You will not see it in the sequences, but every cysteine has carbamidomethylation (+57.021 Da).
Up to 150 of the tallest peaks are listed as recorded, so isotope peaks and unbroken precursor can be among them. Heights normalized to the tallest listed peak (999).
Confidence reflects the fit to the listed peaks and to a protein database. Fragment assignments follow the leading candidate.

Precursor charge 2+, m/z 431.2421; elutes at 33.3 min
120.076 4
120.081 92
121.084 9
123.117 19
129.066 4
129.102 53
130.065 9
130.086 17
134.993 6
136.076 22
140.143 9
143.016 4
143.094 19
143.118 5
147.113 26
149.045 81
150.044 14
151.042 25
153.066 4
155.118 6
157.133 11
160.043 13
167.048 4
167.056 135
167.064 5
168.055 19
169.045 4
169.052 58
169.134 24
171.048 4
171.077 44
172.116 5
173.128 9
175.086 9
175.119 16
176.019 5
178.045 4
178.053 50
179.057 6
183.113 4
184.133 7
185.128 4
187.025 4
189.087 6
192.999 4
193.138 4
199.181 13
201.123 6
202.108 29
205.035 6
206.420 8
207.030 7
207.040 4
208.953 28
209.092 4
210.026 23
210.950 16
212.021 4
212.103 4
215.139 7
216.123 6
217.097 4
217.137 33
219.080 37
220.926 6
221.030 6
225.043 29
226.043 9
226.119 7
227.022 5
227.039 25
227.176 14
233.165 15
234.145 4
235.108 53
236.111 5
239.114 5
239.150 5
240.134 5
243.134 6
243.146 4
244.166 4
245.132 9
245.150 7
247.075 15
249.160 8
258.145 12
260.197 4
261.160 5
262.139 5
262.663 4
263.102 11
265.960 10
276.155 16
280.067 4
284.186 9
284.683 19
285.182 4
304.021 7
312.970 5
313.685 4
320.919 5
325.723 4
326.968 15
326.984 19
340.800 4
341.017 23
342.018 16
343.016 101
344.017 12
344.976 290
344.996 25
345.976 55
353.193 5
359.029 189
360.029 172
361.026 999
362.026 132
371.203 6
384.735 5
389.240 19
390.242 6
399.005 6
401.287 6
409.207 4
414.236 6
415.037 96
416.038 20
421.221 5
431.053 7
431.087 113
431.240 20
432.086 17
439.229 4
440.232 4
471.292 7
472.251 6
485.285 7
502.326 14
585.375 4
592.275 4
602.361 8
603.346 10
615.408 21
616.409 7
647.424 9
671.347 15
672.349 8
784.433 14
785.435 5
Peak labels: y_1 (147.11); y_2 (276.16); y_3 (389.24); y_4 (502.33); y_5 (615.41); b_2 (247.08); y_1-H2O (129.10); y_1-NH3 (130.09); y_2-H2O (258.15); a_2 (219.08); parent²⁺ (431.24); y_3 M+1 (390.24); y_5 M+1 (616.41)
First choice: DMIILEK (very likely, 90%)
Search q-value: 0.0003; Source protein: Mitochondrial calcium uniporter regulator 1 (MCUR1, Q96AQ8); Residues: 230-236; Organism: Homo sapiens; Observed mass: 860.470 Da

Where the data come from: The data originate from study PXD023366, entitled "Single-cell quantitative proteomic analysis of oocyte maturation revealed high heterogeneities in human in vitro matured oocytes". The sample analysed here came from Homo sapiens. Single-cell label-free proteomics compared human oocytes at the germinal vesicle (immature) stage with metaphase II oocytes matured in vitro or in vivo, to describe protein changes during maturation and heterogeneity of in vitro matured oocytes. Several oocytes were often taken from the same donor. Recorded for this sample: material: oocyte (single cell); time: germinal vesicle stage; treatment: none (immature). The peptides result from digestion with trypsin. For these measurements the instrument was Q Exactive HF and fragmentation was done by HCD.